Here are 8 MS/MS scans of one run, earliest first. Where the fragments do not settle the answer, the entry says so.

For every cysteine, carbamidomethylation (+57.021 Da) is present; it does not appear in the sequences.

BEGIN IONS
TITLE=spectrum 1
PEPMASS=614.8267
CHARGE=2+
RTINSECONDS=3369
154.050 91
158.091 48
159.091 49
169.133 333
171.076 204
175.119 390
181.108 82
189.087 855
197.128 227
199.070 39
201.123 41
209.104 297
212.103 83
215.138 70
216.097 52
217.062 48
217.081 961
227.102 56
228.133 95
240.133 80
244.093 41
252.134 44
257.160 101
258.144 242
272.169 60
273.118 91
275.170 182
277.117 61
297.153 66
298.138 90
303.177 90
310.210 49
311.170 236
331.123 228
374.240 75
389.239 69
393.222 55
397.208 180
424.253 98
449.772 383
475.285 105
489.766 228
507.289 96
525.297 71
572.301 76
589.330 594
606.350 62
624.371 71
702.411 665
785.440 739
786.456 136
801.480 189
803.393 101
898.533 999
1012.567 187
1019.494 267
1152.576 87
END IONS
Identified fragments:
* 275.17 = y2 +QK
* 374.24 = y3 +V
* 475.29 = y4 +T
* 589.33 = y5 +N
* 702.41 = y6 +I
* 801.48 = y7 +V
* 898.53 = y8 +P
* 449.77 = y8²⁺
* 1012.57 = y9 +N
* 217.08 = b2 +SE
* 331.12 = b3 +N
* 257.16 = y2-H2O
* 258.14 = y2-NH3
* 572.30 = y5-NH3
* 199.07 = b2-H2O
* 189.09 = a2
* 169.13 = PV-CO internal
* 197.13 = PV internal
* 201.12 = TV internal
* 212.10 = NP internal
* 216.10 = NT internal
* 228.13 = IN internal
* 244.09 = EN internal
* 310.21 = PVI internal
* 311.17 = NPV internal
* 424.25 = NPVI internal
* 624.37 = PVINTV internal
Peptide: SENPVINTVQK - 99%
Calculated mass: 1227.6459 Da | Matched intensity: 64% | Bonds covered: 8 of 10

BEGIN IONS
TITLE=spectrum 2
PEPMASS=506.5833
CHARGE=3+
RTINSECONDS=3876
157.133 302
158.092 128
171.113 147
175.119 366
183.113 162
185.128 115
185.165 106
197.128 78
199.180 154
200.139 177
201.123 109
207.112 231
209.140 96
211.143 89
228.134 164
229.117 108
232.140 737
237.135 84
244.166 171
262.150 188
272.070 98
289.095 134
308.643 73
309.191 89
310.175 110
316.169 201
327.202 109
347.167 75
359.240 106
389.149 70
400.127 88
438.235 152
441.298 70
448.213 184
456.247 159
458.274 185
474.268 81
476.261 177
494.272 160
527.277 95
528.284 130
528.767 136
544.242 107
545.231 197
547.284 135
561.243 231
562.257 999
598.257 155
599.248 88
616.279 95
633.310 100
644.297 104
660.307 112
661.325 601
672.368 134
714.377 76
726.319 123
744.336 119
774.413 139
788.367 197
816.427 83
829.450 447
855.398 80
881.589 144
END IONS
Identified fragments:
* 175.12 = y1 +R
* 232.14 = y2 +G
* 347.17 = y3 +D
* 448.21 = y4 +T
* 562.26 = y5 +N
* 661.33 = y6 +V
* 774.41 = y7 +L
* 228.13 = b2 +QV
* 327.20 = b3 +V
* 456.25 = b4 +E
* 616.28 = b5 +C
* 744.34 = b6 +Q
* 158.09 = y1-NH3
* 544.24 = y5-H2O
* 545.23 = y5-NH3
* 644.30 = y6-NH3
* 309.19 = b3-H2O
* 310.18 = b3-NH3
* 438.24 = b4-H2O
* 599.25 = b5-NH3
* 726.32 = b6-H2O
* 200.14 = a2
* 201.12 = VE-CO internal
* 229.12 = VE internal
* 289.10 = CQ internal
* 389.15 = VEC internal
Peptide: QVVECQLVNTDGR - 99%
Calculated mass: 1516.7304 Da | Matched intensity: 50% | Bonds covered: 11 of 12

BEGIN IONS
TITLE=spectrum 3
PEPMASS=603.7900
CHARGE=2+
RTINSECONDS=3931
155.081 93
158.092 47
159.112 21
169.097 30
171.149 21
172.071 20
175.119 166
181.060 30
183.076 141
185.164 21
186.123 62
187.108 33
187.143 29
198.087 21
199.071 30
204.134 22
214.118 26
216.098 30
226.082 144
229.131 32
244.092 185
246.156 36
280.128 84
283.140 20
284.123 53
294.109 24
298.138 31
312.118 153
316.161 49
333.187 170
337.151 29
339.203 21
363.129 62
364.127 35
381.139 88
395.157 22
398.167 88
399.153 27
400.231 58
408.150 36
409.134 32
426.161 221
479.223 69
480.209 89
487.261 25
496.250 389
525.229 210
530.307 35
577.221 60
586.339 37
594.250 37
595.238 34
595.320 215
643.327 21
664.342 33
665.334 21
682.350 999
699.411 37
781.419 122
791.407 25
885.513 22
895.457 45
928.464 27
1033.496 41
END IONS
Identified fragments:
* 175.12 = y1 +R
* 246.16 = y2 +A
* 333.19 = y3 +S
* 496.25 = y4 +Y
* 595.32 = y5 +V
* 682.35 = y6 +S
* 781.42 = y7 +V
* 895.46 = y8 +N
* 183.08 = b2 +(-17.03)-QA
* 312.12 = b3 +E
* 426.16 = b4 +N
* 525.23 = b5 +V
* 158.09 = y1-NH3
* 229.13 = y2-NH3
* 316.16 = y3-NH3
* 479.22 = y4-NH3
* 664.34 = y6-H2O
* 294.11 = b3-H2O
* 408.15 = b4-H2O
* 409.13 = b4-NH3
* 594.25 = b6-H2O
* 595.24 = b6-NH3
* 155.08 = a2
* 284.12 = a3
* 398.17 = a4
* 159.11 = VS-CO internal
* 169.10 = VS-H2O internal
* 186.12 = NV-CO internal
* 187.11 = VS internal
* 214.12 = NV internal
* 216.10 = EN-CO internal
* 226.08 = EN-H2O internal
* 244.09 = EN internal
Peptide: (-17.03)-QAENVSVYSAR - 99%
Calculated mass: 1205.5677 Da | Matched intensity: 78% | Bonds covered: 9 of 10

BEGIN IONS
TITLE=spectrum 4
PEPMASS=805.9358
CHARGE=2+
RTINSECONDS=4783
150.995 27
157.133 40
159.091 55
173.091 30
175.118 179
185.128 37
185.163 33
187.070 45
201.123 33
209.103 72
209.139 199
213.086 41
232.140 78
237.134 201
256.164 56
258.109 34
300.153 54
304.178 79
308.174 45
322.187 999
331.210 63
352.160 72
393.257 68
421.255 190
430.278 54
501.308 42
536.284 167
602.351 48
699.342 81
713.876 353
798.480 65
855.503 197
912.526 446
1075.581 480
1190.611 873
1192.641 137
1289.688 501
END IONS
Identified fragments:
* 175.12 = y1 +R
* 232.14 = y2 +G
* 331.21 = y3 +V
* 430.28 = y4 +V
* 501.31 = y5 +A
* 602.35 = y6 +T
* 798.48 = y8 +PV
* 855.50 = y9 +G
* 912.53 = y10 +G
* 1075.58 = y11 +Y
* 1190.61 = y12 +D
* 1289.69 = y13 +V
* 713.88 = y14²⁺ +H
* 185.13 = b2 +LA
* 322.19 = b3 +H
* 421.26 = b4 +V
* 536.28 = b5 +D
* 699.34 = b6 +Y
* 304.18 = b3-H2O
* 157.13 = a2
* 393.26 = a4
* 173.09 = TA internal
* 201.12 = VT internal
* 209.10 = AH internal
* 209.14 = HV-CO internal
* 237.13 = HV internal
* 256.16 = VVG internal
* 352.16 = HVD internal
Peptide: LAHVDYGGPVTAVVGR - 99%
Calculated mass: 1609.8576 Da | Matched intensity: 92% | Bonds covered: 13 of 15

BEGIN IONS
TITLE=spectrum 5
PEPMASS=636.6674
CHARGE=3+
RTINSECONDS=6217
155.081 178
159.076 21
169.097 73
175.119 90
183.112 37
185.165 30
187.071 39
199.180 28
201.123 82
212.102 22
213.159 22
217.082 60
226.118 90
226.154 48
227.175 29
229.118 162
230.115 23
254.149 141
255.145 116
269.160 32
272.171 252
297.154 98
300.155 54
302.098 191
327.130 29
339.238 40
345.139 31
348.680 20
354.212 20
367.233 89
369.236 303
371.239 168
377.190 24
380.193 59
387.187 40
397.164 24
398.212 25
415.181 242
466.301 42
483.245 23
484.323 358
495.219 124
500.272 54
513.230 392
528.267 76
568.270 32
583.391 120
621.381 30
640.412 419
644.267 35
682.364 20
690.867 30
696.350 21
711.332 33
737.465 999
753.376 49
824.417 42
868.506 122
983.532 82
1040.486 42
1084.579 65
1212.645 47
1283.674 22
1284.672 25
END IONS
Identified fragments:
* 175.12 = y1 +R
* 272.17 = y2 +P
* 371.24 = y3 +V
* 484.32 = y4 +I
* 583.39 = y5 +V
* 640.41 = y6 +G
* 737.47 = y7 +P
* 369.24 = y7²⁺
* 868.51 = y8 +M
* 983.53 = y9 +D
* 1084.58 = y10 +T
* 1212.65 = y12 +GA
* 1283.67 = y13 +A
* 690.87 = y14²⁺ +P
* 229.12 = b2 +ID
* 300.16 = b3 +A
* 415.18 = b4 +D
* 528.27 = b5 +L
* 696.35 = b7 +PA
* 753.38 = b8 +G
* 824.42 = b9 +A
* 1040.49 = b11 +TD
* 255.15 = y2-NH3
* 354.21 = y3-NH3
* 201.12 = a2
* 387.19 = a4
* 500.27 = a5
* 155.08 = PG internal
* 159.08 = DA-CO internal
* 169.10 = PA internal
* 185.17 = VI-CO internal
* 187.07 = DA internal
* 212.10 = GAT-H2O internal
* 213.16 = VI internal
* 217.08 = TD internal
* 226.12 = PAG internal
* 230.12 = GAT internal
* 254.15 = PGV internal
* 297.15 = PAGA internal
* 302.10 = DAD internal
* 345.14 = GATD internal
* 367.23 = PGVI internal
* 466.30 = PGVIV internal
* 513.23 = PAGATD internal
* 1284.67 = y13+i
Peptide: IDADLPAGATDMPGVIVPR - 99%
Calculated mass: 1906.9822 Da | Matched intensity: 89% | Bonds covered: 17 of 18

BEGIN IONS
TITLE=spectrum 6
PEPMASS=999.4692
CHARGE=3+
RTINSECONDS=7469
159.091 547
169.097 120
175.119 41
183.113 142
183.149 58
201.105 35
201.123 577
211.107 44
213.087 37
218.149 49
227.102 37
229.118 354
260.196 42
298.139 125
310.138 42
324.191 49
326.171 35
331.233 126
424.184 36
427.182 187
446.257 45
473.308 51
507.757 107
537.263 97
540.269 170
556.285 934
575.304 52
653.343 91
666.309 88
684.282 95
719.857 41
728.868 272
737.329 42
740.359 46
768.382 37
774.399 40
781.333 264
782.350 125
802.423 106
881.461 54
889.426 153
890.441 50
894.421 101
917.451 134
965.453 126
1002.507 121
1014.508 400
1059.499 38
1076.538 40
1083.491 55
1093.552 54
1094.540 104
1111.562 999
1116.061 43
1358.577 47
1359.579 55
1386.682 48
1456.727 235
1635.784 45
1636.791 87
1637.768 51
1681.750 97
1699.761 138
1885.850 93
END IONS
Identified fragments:
* 218.15 = y2 +AK
* 331.23 = y3 +L
* 446.26 = y4 +D
* 575.30 = y5 +E
* 802.42 = y7 +NI
* 917.45 = y8 +D
* 1014.51 = y9 +P
* 507.76 = y9²⁺
* 1111.56 = y10 +P
* 556.29 = y10²⁺
* 229.12 = b2 +EV
* 1699.76 = b16
* 1885.85 = b17 +W
* 1093.55 = y10-H2O
* 1094.54 = y10-NH3
* 211.11 = b2-H2O
* 324.19 = b3-H2O
* 1076.54 = b11-H2O
* 1681.75 = b16-H2O
* 201.12 = a2
* 213.09 = PD internal
* 310.14 = PPD internal
* 424.18 = PPDN internal
* 537.26 = PPDNI internal
* 666.31 = PPDNIE internal
* 684.28 = PDNIED internal
* 159.09 = immonium W
Peptide: EVLSGMGLHLGM(+15.99)DVEDWPPDNIEDLAK - 60%; alternatively EVLSGM(+15.99)GLHLGMDVEDWPPDNIEDLAK - 25%

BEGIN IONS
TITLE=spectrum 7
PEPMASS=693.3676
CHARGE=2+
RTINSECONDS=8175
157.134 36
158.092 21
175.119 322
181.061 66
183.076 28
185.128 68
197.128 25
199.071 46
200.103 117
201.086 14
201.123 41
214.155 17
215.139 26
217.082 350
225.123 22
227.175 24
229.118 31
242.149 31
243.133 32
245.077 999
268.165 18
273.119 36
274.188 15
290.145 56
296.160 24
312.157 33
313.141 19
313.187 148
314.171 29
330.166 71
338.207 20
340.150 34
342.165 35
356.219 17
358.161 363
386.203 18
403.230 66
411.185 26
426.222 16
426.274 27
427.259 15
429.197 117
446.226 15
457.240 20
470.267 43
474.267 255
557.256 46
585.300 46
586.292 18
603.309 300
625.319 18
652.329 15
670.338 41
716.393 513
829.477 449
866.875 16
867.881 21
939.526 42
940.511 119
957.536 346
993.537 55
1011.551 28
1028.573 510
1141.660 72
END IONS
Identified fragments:
* 175.12 = y1 +R
* 290.15 = y2 +D
* 403.23 = y3 +L
* 474.27 = y4 +A
* 603.31 = y5 +E
* 716.39 = y6 +I
* 829.48 = y7 +L
* 957.54 = y8 +Q
* 1028.57 = y9 +A
* 1141.66 = y10 +I
* 245.08 = b2 +DE
* 358.16 = b3 +I
* 429.20 = b4 +A
* 557.26 = b5 +Q
* 670.34 = b6 +L
* 158.09 = y1-NH3
* 273.12 = y2-NH3
* 386.20 = y3-NH3
* 457.24 = y4-NH3
* 585.30 = y5-H2O
* 939.53 = y8-H2O
* 940.51 = y8-NH3
* 470.27 = y8-H2O²⁺
* 1011.55 = y9-NH3
* 340.15 = b3-H2O
* 411.19 = b4-H2O
* 652.33 = b6-H2O
* 217.08 = a2
* 330.17 = a3
* 157.13 = IA-CO internal
* 183.08 = EA-H2O internal
* 185.13 = IA internal
* 200.10 = AQ internal
* 201.09 = EA internal
* 201.12 = LD-CO internal
* 214.16 = QL-CO internal
* 215.14 = EI-CO internal
* 225.12 = EI-H2O internal
* 227.18 = LI internal
* 229.12 = LD internal
* 242.15 = QL internal
* 243.13 = EI internal
* 296.16 = EIA-H2O internal
* 313.19 = IAQ internal
* 314.17 = EIA internal
* 338.21 = LIE-H2O internal
* 356.22 = LIE internal
* 426.27 = IAQL internal
Peptide: DEIAQLIEALDR - 99%
Calculated mass: 1384.7198 Da | Matched intensity: 93% | Bonds covered: 10 of 11

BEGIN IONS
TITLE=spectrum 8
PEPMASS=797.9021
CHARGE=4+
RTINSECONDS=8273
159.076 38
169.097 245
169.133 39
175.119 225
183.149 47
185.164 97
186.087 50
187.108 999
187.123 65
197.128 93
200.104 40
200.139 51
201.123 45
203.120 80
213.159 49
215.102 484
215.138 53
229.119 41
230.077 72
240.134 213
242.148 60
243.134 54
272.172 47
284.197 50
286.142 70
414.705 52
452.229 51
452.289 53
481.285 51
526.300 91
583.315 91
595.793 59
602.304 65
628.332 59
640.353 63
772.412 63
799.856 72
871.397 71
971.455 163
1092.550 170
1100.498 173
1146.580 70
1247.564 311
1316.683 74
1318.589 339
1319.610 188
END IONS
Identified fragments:
* 175.12 = y1 +R
* 971.46 = y9
* 1100.50 = y10 +E
* 1247.56 = y11 +F
* 628.33 = y18³⁺
* 215.10 = b2 +DV
* 286.14 = b3 +A
* 187.11 = a2
* 159.08 = AS internal
* 169.10 = PA internal
* 169.13 = VP-CO internal
* 185.16 = IV-CO internal
* 197.13 = VP internal
* 213.16 = IV internal
* 240.13 = PAA internal
* 284.20 = AIV internal
* 452.29 = PAAIV internal
Peptide: DVASGGNLLAHDGVPAAIVLAFETSEGHLGDR - 90%
Calculated mass: 3187.5898 Da | Matched intensity: 60% | Bonds covered: 7 of 31

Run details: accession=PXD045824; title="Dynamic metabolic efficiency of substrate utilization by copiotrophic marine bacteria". The study covers Alteromonas macleodii and Ruegeria pomeroyi DSS-3. Protease used: trypsin. Instrument used: Orbitrap Fusion.